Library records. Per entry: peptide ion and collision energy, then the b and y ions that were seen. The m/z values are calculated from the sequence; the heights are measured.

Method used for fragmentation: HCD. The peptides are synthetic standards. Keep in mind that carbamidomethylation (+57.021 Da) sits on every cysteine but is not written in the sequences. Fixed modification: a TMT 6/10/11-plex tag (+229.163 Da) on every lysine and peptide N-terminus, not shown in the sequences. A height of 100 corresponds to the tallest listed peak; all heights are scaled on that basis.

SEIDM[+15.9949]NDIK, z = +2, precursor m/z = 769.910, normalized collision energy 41
317.202 26 b1
376.276 60 y1
446.245 73 b2
489.360 100 y2
559.329 24 b3
604.387 11 y3
674.356 83 b4
718.430 15 y4
821.391 1 b5
865.465 2 y5
1050.461 6 b7
1163.545 1 b8

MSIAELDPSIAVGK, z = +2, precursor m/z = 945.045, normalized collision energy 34
361.211 22 b1
376.276 16 y1
433.297 47 y2
448.243 27 b2
532.366 21 y3
561.327 27 b3
603.403 27 y4
632.364 22 b4
716.487 5 y5
761.406 35 b5
803.519 3 y6
874.491 17 b6
900.572 100 y7
989.518 78 b7
1015.599 11 y8
1128.683 6 y9
1173.602 3 b9
1257.725 3 y10
1286.686 3 b10
1328.762 5 y11
1357.724 3 b11
1456.792 2 b12
1528.878 1 y13

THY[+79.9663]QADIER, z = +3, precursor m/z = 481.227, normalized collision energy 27
175.119 28 y1
234.642 27 b2 2+
304.162 10 y2
331.218 5 b1
356.157 59 b3 2+
366.188 3 y6 2+
417.246 32 y3
420.186 100 b4 2+
455.705 34 b5 2+
468.277 52 b2
487.703 4 y7 2+
513.218 61 b6 2+
532.273 38 y4
556.232 4 y8 2+
569.760 6 b7 2+
603.310 60 y5
634.281 12 b8 2+
711.306 8 b3
731.368 25 y6
974.398 11 y7
1025.429 1 b6

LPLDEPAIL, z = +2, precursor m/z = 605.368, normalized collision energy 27
132.102 2 y1
245.186 23 y2
343.254 6 b1
413.276 15 y4
553.391 5 b3
668.418 15 b4
797.461 98 b5
965.551 100 b7
1078.635 3 b8

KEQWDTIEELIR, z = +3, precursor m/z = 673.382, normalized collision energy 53
175.119 100 y1
288.203 12 y2
294.218 6 b1 2+
358.739 21 b2 2+
401.287 21 y3
422.768 20 b3 2+
515.808 5 b4 2+
530.330 16 y4
573.321 77 b5 2+
587.428 7 b1
623.845 14 b6 2+
659.372 6 y5
716.471 5 b2
772.456 4 y6
844.529 4 b3
873.504 11 y7
988.531 7 y8
1145.635 2 b5

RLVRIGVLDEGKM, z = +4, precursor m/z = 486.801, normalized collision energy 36
150.058 19 y1
193.639 3 b1 2+
308.882 2 b6 3+
341.904 3 b7 3+
379.599 5 b8 3+
417.941 100 b9 3+
460.956 16 b10 3+
462.819 3 b6 2+
479.963 13 b11 3+
507.316 17 y2
512.353 9 b7 2+
564.338 33 y3
568.895 7 b8 2+
599.049 24 b12 3+
626.409 42 b9 2+
690.930 4 b10 2+
693.380 10 y4
719.441 5 b11 2+
808.407 5 y5

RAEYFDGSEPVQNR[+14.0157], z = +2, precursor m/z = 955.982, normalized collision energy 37
189.135 42 y1
303.178 5 y2
386.271 27 b1
431.236 5 y3
457.308 5 b2
534.769 4 b7 2+
578.285 6 b8 2+
586.351 23 b3
627.357 56 y5
642.807 17 b9 2+
691.333 21 b10 2+
740.867 7 b11 2+
749.414 7 b4
756.400 3 y6
804.896 3 b12 2+
861.918 5 b13 2+
896.483 6 b5
900.453 100 y8
1011.510 96 b6
1015.480 5 y9
1068.531 3 b7
1155.563 6 b8
1162.549 5 y10
1284.606 26 b9
1325.612 7 y11
1454.655 6 y12
1480.727 6 b11
1525.692 8 y13
1722.828 5 b13

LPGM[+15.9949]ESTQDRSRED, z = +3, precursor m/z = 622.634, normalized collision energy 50
134.045 8 y1
331.664 25 y5 2+
343.254 100 b1
389.178 4 y6 2+
419.188 10 y3
440.307 5 b2
453.207 11 y7 2+
497.328 66 b3
503.731 9 y8 2+
506.221 21 y4
547.247 11 y9 2+
611.768 5 y10 2+

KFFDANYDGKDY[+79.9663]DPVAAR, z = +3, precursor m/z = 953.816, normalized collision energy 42
175.119 23 y1
246.156 6 y2
317.193 11 y3
367.752 1 b2 2+
416.262 2 y4
441.286 1 b3 2+
498.800 10 b4 2+
513.314 100 y5
534.318 1 b5 2+
587.428 11 b1
591.340 2 b6 2+
700.842 2 y10 2+
730.385 2 b8 2+
734.497 3 b2
871.371 2 y7
881.565 2 b3
995.038 1 b11 2+
996.592 10 b4
1067.629 1 b5
1181.672 2 b6
1344.735 1 b7
1459.762 3 b8

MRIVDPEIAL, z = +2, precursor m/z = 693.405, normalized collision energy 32
132.102 4 y1
203.139 9 y2
316.223 2 y3
422.749 100 b5 2+
471.276 2 b6 2+
535.797 39 b7 2+
542.318 8 y5
592.339 33 b8 2+
627.858 33 b9 2+
729.464 1 b4
844.491 20 b5
1070.587 9 b7
1183.671 3 b8

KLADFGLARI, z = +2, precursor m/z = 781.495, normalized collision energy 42
288.203 7 y2
359.240 8 y3
517.326 14 b5 2+
545.837 66 b6 2+
587.428 25 b1
602.379 28 b7 2+
637.897 16 b8 2+
676.414 100 y6
700.512 10 b2
715.948 6 b9 2+
862.478 13 y8
886.576 63 b4
975.562 9 y9
1090.666 9 b6
1274.787 8 b8

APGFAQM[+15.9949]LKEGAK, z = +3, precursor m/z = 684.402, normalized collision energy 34
301.207 100 b1
376.276 10 y1
495.821 10 y5 2+
504.334 20 y3
633.377 20 y4
876.000 50 y12 2+

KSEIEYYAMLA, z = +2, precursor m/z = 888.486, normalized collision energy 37
203.139 8 y2
523.318 100 b5 2+
587.428 5 b1
604.850 84 b6 2+
674.460 1 b2
686.382 44 b7 2+
721.900 25 b8 2+
803.503 5 b3
916.587 3 b4
1045.629 9 b5
1208.693 5 b6
1371.756 2 b7
1442.793 2 b8